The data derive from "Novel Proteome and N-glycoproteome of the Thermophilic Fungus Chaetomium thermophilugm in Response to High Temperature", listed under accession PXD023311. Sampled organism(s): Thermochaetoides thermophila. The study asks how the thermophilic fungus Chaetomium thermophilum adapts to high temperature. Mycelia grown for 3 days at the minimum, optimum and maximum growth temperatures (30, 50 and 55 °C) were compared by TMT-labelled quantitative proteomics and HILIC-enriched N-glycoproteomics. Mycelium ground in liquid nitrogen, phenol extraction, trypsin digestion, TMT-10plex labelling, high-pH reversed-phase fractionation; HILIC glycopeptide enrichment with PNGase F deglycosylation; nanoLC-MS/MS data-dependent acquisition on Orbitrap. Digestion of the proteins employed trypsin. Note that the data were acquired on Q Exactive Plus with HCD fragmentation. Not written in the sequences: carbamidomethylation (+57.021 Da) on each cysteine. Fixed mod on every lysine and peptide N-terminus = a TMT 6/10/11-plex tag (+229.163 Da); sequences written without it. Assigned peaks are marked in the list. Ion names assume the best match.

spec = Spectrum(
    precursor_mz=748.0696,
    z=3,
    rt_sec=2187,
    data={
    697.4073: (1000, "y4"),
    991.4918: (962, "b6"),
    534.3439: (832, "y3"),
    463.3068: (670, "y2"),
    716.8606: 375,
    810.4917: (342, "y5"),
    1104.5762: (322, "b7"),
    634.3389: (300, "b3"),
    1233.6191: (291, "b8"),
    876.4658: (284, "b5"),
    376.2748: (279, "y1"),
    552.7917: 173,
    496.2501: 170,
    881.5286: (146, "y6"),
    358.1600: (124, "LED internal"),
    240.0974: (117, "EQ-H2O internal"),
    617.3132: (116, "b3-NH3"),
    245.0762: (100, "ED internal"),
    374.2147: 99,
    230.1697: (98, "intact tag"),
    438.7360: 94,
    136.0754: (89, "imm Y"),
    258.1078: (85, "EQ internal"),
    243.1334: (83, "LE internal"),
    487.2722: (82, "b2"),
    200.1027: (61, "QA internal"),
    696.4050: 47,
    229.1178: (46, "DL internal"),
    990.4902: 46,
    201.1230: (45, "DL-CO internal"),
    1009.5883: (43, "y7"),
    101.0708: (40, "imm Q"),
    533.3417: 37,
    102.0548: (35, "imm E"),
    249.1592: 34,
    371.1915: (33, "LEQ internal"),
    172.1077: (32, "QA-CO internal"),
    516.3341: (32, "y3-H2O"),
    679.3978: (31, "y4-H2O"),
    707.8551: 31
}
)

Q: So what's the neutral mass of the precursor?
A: Neutral mass: 2241.187 Da; formula: (m/z − 1.00728) × 3.

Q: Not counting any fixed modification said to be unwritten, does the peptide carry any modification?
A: No reportable modification.

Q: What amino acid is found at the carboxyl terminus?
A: K, lysine.

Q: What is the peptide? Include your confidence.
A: EQFLEDLEQALYASK - almost certain

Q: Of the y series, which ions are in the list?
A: y1, y2, y3, y4, y5, y6 and y7.